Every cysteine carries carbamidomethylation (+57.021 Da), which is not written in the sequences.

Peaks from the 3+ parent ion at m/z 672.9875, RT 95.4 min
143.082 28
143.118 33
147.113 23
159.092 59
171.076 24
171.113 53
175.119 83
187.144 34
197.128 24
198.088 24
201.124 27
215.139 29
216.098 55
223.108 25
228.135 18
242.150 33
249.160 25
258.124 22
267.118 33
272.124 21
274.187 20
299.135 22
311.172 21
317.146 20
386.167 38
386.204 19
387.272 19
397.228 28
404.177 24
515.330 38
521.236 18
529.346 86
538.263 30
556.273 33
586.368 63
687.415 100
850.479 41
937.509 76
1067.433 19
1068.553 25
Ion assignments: 143.082 int. AA, 143.118 a2, 159.092 Imm-W, 171.113 b2, 175.119 y1, 242.150 b3, 258.124 int. AW, 274.187 y2, 387.272 y3, 515.330 y4, 586.368 y5, 687.415 y6, 850.479 y7, 937.509 y8, 1068.553 y9
Top hit: VAAWYDNEMSYTAQLVR 99%
Modifications: none | Calculated mass: 2015.9411 Da | Precursor error: -0.2 ppm | Cleavages seen: 11 of 16 | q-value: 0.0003 | Observed mass: 2015.941 Da

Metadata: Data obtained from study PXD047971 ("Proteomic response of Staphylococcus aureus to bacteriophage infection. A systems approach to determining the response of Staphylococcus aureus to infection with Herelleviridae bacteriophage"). Organism(s): Staphylococcus aureus. The sample: strain: SA191REV (sequence type 239); material: cells; medium: LB. Protease used: trypsin. What were the spectra measured on? Q Exactive HF.